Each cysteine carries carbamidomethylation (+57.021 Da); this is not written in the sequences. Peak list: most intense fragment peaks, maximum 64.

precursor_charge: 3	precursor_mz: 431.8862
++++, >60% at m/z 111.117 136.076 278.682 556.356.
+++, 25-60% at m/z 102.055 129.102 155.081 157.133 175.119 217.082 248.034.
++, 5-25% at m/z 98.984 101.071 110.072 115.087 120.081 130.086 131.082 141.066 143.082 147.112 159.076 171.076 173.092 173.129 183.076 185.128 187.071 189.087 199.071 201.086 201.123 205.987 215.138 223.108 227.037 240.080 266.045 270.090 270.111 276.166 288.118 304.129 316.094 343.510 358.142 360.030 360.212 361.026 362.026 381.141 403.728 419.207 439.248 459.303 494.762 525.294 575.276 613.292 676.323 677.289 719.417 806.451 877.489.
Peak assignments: y1 +R 175.119; y4 +GVK 459.303; y5 +P 556.356; y5++ 278.682; y6 +Y 719.417; y6++ 360.212; y7 +S 806.451; y7++ 403.728; y8 +A 877.489; y8++ 439.248; b2 +EA 201.086; b3 +S 288.118; y9-H2O++ 494.762; b2-H2O 183.076; b3-H2O 270.111; a1 102.055; a2 173.092; internal-AS-CO 131.082; internal-AS-H2O 141.066; internal-PG 155.081; internal-AS 159.076; internal-SE-CO 189.087; internal-SE-H2O 199.071; internal-SE 217.082; imm Y 136.076
Shortlist:
  EASEASYPGVKR (99%)
PTMs: none; Calculated mass: 1292.6361 Da; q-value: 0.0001

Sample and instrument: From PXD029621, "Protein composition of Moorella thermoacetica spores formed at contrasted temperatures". The biological material was derived from Moorella thermoacetica ATCC 39073. Protease for the digest: trypsin. Acquisition: HCD on Exactive Plus.